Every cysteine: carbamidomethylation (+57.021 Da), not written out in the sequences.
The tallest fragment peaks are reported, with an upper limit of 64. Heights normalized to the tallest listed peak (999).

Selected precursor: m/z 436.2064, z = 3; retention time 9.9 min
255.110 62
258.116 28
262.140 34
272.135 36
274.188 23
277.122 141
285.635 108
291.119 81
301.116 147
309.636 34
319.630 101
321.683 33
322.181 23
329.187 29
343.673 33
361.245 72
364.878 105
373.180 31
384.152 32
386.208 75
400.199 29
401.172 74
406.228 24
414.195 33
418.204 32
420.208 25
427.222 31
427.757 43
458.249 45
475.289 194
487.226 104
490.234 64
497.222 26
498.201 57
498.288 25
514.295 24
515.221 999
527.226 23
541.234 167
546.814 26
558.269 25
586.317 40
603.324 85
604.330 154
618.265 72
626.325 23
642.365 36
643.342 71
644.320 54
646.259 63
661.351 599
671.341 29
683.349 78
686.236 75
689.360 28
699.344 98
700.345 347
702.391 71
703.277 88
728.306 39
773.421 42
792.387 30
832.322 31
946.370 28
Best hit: DRENMGENITK 99%
Mods: none
Calculated monoisotopic mass: 1305.5983 Da
Explained intensity: 57%
Backbone bonds with an ion: 7 of 10
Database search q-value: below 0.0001
From protein: Uncharacterized protein (BHS09_29400, A0A4Y6CM74)
Organism: Myxococcus xanthus
Measured neutral mass: 1305.597 Da
Order not shown by the fragments: D1-R2, I9-K11
Matched peaks:
b2-NH3: 255.110
b4(2+): 258.116
b2: 272.135
internal-GEN: 301.116
y3: 361.245
a3: 373.180
b3-NH3: 384.152
b3: 401.172
internal-GENI: 414.195
y4: 475.289
a4: 487.226
b4-NH3: 498.201
b4: 515.221
y5-H2O: 586.317
y5: 604.330
a5: 618.265
y6-H2O: 643.342
y6-NH3: 644.320
b5: 646.259
y6: 661.351
b6: 703.277
y7: 792.387
b7: 832.322
b8: 946.370

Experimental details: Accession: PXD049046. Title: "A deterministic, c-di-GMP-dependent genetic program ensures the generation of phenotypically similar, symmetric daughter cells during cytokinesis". The sample derives from Myxococcus xanthus. The study asks how the diguanylate cyclase DmxA is recruited to the cell division site in Myxococcus xanthus and how its cytokinesis-timed c-di-GMP burst yields phenotypically similar daughter cells. Proximity labelling with miniTurbo-tagged baits (DmxA, FtsK) versus an sfGFP-miniTurbo control was used in cephalexin-treated cells to find divisome partners. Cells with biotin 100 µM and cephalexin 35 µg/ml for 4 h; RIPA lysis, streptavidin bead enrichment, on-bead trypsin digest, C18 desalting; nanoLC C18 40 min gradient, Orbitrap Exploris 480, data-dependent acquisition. Sample details: material: cells; treatment: biotin 100 µM and cephalexin 35 µg/ml; time: 4 h; medium: 1% CTT liquid medium; extract: streptavidin enrichment of biotinylated proteins, on-bead tryptic digest. The proteins were cleaved with trypsin. Recorded with HCD fragmentation (instrument: Orbitrap Exploris 480).